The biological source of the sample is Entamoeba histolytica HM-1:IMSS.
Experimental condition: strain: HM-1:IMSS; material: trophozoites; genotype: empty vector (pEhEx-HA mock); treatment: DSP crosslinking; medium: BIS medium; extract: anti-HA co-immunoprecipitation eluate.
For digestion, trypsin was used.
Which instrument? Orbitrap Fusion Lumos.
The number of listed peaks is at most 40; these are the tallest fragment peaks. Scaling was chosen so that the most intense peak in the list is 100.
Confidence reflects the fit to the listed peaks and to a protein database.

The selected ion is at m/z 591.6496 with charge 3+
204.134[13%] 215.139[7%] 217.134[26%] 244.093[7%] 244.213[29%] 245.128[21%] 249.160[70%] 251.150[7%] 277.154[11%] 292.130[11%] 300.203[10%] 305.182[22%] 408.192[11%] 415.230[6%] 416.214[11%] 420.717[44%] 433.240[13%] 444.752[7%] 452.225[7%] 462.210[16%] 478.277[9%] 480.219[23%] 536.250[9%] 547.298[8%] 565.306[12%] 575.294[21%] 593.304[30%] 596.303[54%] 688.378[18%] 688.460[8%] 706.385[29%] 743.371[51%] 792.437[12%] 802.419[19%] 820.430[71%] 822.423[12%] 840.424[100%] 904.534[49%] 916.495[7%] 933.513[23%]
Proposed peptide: ENVHLLNLPFYQTGK
Estimated confidence: 0.99
Modified residues: none | Molecular formula: C82H125N21O23 | Matched intensity: 77% | Bonds covered: 11 of 14 | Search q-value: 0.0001 | Source protein: Glucosamine-6-phosphate isomerase, putative (EHI_174640, C4LZK9) | Organism: Entamoeba histolytica | Observed mass: 1771.927 Da
Labelled peaks:
  204.134 y2
  217.134 int PF-CO
  244.093 b2
  245.128 int PF
  251.150 int HL
  292.130 int YQ
  305.182 y3
  408.192 int PFY
  415.230 y4-H2O
  416.214 y4-NH3
  420.717 y7++
  433.240 y4
  452.225 a4
  462.210 b4-H2O
  478.277 int HLLN
  480.219 b4
  536.250 int PFYQ
  565.306 a5
  575.294 b5-H2O
  593.304 b5
  596.303 y5
  688.378 b6-H2O
  706.385 b6
  743.371 y6
  792.437 a7
  802.419 b7-H2O
  820.430 b7
  840.424 y7
  916.495 b8-NH3
  933.513 b8